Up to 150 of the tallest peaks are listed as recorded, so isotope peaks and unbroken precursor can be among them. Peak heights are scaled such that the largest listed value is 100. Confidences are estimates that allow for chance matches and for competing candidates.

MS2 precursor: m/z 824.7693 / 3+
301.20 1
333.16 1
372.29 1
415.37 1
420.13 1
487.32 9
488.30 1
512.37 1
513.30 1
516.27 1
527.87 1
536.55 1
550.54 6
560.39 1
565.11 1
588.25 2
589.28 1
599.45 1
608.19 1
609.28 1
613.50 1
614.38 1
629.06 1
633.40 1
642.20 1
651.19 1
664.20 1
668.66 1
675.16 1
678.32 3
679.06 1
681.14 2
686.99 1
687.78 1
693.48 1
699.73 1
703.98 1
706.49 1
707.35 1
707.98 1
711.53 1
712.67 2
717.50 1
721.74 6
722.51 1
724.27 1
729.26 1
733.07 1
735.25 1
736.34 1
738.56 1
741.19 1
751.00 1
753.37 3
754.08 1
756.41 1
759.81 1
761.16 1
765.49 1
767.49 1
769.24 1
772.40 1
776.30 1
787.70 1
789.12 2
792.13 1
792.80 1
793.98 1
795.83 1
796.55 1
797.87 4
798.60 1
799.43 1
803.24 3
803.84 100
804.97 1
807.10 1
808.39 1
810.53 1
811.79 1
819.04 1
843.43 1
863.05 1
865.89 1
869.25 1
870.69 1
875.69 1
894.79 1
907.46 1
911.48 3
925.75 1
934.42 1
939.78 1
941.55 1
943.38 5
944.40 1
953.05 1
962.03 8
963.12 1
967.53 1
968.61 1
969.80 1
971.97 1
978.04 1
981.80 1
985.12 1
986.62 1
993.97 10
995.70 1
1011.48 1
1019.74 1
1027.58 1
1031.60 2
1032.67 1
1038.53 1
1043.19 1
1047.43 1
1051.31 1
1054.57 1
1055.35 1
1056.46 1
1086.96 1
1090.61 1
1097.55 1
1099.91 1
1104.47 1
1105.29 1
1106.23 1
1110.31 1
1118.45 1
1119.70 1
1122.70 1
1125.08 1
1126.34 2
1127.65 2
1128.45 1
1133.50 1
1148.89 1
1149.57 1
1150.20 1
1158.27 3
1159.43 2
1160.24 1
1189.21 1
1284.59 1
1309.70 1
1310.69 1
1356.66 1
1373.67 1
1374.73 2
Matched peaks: 993.97 = y19²⁺ | 487.32 = b3 | 550.54 = b7²⁺ | 721.74 = b11²⁺ | 488.30 = b3+i
Candidate peptides:
* [TMT6plex]-AADTPGK[TMT6plex]PSASPM[Oxidation]AGAPASASR (prob. 90%)
Chemical formula: C98[13C]8H176N28[15N]2O35S
Theoretical neutral mass: 2471.2844 Da
Mass error: +0.7 ppm
Intensity explained: 13%
Backbone bonds with an ion: 3 of 21
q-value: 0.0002
Source protein: Transcription factor HES-4 (HES4, Q9HCC6)
Location: 2-23
Measured neutral mass: 2471.286 Da
Stretches of unproven order: A1-D3, T4-K7, P8-S11, P12-R22

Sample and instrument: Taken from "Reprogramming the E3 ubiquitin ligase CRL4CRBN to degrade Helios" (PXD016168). Sample: Homo sapiens. Experimental condition: run type: fraction series; strain: Jurkat; material: cells; health: T-cell acute lymphoblastic leukemia cell line; time: 4 hours; tmt channels: vehicle (DMSO) x3, ALV1 1 µM, ALV2 1 µM; fraction: 15. Proteolysis was carried out with trypsin. These are CID spectra acquired on Orbitrap Fusion Lumos. Low-resolution MS/MS; allow 0.5 m/z on fragment masses.